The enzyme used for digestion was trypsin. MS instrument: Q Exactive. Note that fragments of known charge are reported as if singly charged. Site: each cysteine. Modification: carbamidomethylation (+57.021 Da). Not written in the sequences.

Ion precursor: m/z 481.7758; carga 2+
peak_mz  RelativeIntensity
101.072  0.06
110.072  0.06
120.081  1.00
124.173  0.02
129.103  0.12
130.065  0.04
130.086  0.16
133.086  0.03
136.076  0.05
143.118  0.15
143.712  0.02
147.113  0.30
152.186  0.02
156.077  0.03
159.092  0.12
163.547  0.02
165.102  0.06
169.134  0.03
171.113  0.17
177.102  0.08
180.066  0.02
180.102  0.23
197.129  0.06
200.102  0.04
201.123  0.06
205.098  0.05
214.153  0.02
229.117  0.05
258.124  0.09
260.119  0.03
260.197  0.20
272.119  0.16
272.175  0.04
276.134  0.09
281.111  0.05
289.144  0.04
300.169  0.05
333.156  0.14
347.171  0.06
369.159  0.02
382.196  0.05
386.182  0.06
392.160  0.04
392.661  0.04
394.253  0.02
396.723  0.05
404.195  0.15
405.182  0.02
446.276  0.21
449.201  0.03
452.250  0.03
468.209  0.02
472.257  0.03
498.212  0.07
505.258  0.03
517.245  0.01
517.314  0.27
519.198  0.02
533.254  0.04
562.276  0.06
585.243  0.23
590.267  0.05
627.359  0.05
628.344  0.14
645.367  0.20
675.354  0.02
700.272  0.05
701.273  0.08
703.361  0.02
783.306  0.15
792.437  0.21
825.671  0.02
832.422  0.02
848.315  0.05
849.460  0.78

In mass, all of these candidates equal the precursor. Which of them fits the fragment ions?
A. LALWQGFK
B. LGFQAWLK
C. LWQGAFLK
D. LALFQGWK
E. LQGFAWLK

Option B: LGFQAWLK. Match counts for b and y ions: 2 for A, 10 for B, 5 for C, 2 for D and 6 for E.

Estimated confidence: very strong
Assignments: 120.081 is imm. F; 849.460 is y7+; 147.113 is y1+; 517.314 is y4+; 446.276 is y3+; 792.437 is y6+; 260.197 is y2+; 645.367 is y5+; 171.113 is b2+; 130.086 is y1-NH3+; 143.118 is a2+; 404.195 is int(GFQA); 628.344 is y5-NH3+; 333.156 is int(GFQ); 159.092 is imm. W; 129.103 is y1-H2O+; 276.134 is int(FQ); 258.124 is int(AW); 177.102 is int(GF-CO); 386.182 is int(QAW); 347.171 is int(FQA); 101.072 is imm. Q; 396.723 is y6++; 300.169 is b3-H2O+; 205.098 is int(GF); 200.102 is int(QA); 533.254 is int(FQAW); 703.361 is b6+